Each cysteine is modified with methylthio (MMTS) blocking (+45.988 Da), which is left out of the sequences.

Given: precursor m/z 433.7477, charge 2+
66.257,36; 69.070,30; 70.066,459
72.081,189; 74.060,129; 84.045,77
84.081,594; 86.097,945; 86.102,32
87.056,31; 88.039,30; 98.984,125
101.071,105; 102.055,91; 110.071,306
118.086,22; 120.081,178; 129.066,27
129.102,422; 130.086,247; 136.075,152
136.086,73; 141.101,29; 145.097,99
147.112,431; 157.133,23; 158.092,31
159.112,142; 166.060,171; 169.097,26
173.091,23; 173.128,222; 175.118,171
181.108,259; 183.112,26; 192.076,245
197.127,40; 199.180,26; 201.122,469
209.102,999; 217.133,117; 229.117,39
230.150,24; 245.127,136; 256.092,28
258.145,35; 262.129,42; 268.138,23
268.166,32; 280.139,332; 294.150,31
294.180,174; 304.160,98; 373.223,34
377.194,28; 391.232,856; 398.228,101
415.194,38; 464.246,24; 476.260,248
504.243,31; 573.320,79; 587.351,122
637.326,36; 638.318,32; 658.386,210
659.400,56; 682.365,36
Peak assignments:
m/z 147.11: y(1) +K
m/z 294.18: y(2) +F
m/z 391.23: y(3) +P
m/z 587.35: y(5) +PV
m/z 658.39: y(6) +A
m/z 398.23: y(7) 2+ +H
m/z 209.10: b(2) +AH
m/z 280.14: b(3) +A
m/z 377.19: b(4) +P
m/z 476.26: b(5) +V
m/z 129.10: y(1)-H2O
m/z 130.09: y(1)-NH3
m/z 373.22: y(3)-H2O
m/z 262.13: b(3)-H2O
m/z 181.11: a(2)
m/z 141.10: internal-AP-CO
m/z 169.10: internal-AP
m/z 197.13: internal-PV
m/z 217.13: internal-PF-CO
m/z 245.13: internal-PF
m/z 268.17: internal-APV
m/z 70.07: Imm-P
m/z 72.08: Imm-V
m/z 84.08: Imm-K-NH3
m/z 110.07: Imm-H
m/z 120.08: Imm-F
Match: AHAPVPFK, confident
Mods: none
Molecular formula: C42H63N11O9
Mass error: -0.2 ppm
Bonds covered: 7 of 7
From protein: E4 ubiquitin-protein ligase UFD2 (UFD2, P54860)
Protein positions: 517-524
Organism: Saccharomyces cerevisiae
Measured neutral mass: 865.481 Da
Residues the ladder does not order: none

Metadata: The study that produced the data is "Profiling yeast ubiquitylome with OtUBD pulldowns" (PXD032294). Organism: Saccharomyces cerevisiae. Sample conditions: material: whole cell lysate, affinity pulldown eluate; medium: YPD; time: mid-exponential phase. Protease for the digest: trypsin. Mass spectrometer: Q Exactive.